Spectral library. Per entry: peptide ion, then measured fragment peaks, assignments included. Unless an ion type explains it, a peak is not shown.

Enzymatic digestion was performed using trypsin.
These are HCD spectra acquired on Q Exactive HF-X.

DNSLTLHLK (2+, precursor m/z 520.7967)
110.073	23	H immonium
129.104	43	y1-H2O
130.088	24	y1-NH3
147.115	45	y1
202.085	22	a2
212.069	20	b2-H2O
213.053	23	b2-NH3
230.080	83	b2
260.200	29	y2
289.118	9	a3
299.103	47	b3-H2O
300.084	11	b3-NH3
317.113	31	b3
352.203	26	internal-TLH
397.260	62	y3
465.290	18	internal-LTLH
510.347	28	y4
512.281	24	parent-NH3++
611.396	100	y5
724.481	46	y6
811.515	63	y7
P(correct): 0.99

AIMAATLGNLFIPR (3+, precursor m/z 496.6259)
104.055	13	M immonium
120.083	25	F immonium
157.136	81	a2
172.074	5	internal-GN
173.095	4	internal-AT
175.092	10	internal-MA-CO
175.121	18	y1
185.131	37	b2
187.147	9	internal-TL-CO
203.087	15	internal-MA
215.143	7	internal-TL
233.168	8	internal-LF-CO
244.134	6	internal-AAT
255.149	11	y2-NH3
261.163	4	internal-LF
272.175	48	y2
274.125	9	internal-MAA
316.173	7	b3
385.260	51	y3
387.208	10	b4
532.331	100	y4
541.287	8	b6-H2O
559.296	7	b6
645.413	14	y5
759.458	10	y6
799.451	13	y7-NH3
816.484	42	y7
1030.621	7	y9
1101.664	7	y10
P(correct): 0.99

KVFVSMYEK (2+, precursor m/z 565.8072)
101.109	5	a1
102.057	3	E immonium
120.083	3	F immonium
129.104	100	y1-H2O
130.088	8	y1-NH3
136.077	9	Y immonium
147.115	13	y1
200.179	3	a2
210.163	5	b2-H2O
211.147	5	b2-NH3
219.152	3	internal-VF-CO
228.174	8	b2
247.148	4	internal-VF
258.148	6	y2-H2O
276.159	6	y2
293.117	3	internal-YE
334.183	2	internal-FVS
357.234	2	b3-H2O
375.243	4	b3
382.149	2	internal-SMY
439.225	11	y3
465.224	2	internal-FVSM
511.196	2	internal-SMYE
570.265	5	y4
657.296	18	y5
692.392	3	b6
756.371	13	y6
855.458	2	b7
903.439	57	y7
984.497	3	b8
1002.509	21	y8
P(correct): 0.99

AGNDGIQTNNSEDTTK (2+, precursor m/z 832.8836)
129.067	19	b2
129.104	21	y1-H2O
243.113	20	b3
248.163	18	y2
287.102	19	internal-GND
349.213	17	y3
358.139	41	b4
398.136	31	b5-NH3
415.162	27	b5
464.233	14	y4
500.252	41	a6
511.223	55	b6-NH3
528.246	19	b6
639.280	13	b7-NH3
680.314	21	y6
794.356	27	y7
823.873	17	parent-H2O++
908.399	43	y8
1009.460	92	y9
1119.492	31	y10-H2O
1120.482	67	y10-NH3
1137.521	100	y10
1307.606	31	y12
1400.573	12	b14-NH3
1422.642	14	y13
P(correct): 0.99

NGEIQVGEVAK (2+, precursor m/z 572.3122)
101.073	3	Q immonium
102.057	21	E immonium
129.104	7	y1-H2O
130.088	5	y1-NH3
144.079	14	a2
147.115	12	y1
155.047	10	b2-NH3
172.074	71	b2
187.074	11	internal-GE
200.142	5	y2-H2O
218.153	19	y2
228.138	3	internal-QV
242.153	12	internal-IQ
273.123	3	a3
282.148	3	internal-GEI-H2O
283.107	9	b3-H2O
284.091	20	b3-NH3
286.143	10	internal-VGE
300.160	4	internal-GEI
301.118	100	b3
317.222	14	y3
341.222	2	internal-IQV
356.707	6	y7-H2O++
357.182	4	internal-GEVA
365.714	2	y7++
396.193	6	b4-H2O
397.177	10	b4-NH3
414.203	14	b4
422.256	5	y8++
446.267	5	y4
503.289	61	y5
525.242	4	b5-NH3
542.263	3	b5
602.359	56	y6
712.407	12	y7-H2O
713.394	38	y7-NH3
730.419	56	y7
843.503	61	y8
972.548	10	y9
1029.569	7	y10
P(correct): 0.99